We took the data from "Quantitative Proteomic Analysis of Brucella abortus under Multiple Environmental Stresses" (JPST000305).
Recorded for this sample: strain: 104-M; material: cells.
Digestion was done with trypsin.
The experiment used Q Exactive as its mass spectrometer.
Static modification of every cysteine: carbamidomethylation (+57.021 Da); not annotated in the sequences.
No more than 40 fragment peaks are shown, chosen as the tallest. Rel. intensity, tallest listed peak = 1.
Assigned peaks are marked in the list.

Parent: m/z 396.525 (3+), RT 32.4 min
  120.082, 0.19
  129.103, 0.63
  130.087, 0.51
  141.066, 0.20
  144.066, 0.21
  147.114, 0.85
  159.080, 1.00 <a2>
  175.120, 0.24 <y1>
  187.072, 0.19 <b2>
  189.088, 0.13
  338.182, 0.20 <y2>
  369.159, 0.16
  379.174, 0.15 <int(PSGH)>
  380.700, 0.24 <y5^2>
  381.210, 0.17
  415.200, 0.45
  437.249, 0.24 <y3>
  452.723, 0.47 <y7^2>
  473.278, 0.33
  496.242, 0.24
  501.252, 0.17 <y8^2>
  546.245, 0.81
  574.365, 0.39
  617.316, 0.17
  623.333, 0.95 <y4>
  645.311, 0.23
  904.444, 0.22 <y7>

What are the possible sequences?
DAPSGHWVYR [secure]

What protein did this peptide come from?
4-hydroxybenzoate octaprenyltransferase (ubiA, Q57EV0), residues 21 to 30.

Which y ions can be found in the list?
y1, y2, y3, y4, y5, y7 and y8.

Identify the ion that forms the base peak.
mz=159.080; ion=a2; description=the first 2 residues (DA), charge 1+, minus CO

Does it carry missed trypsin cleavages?
No missed sites.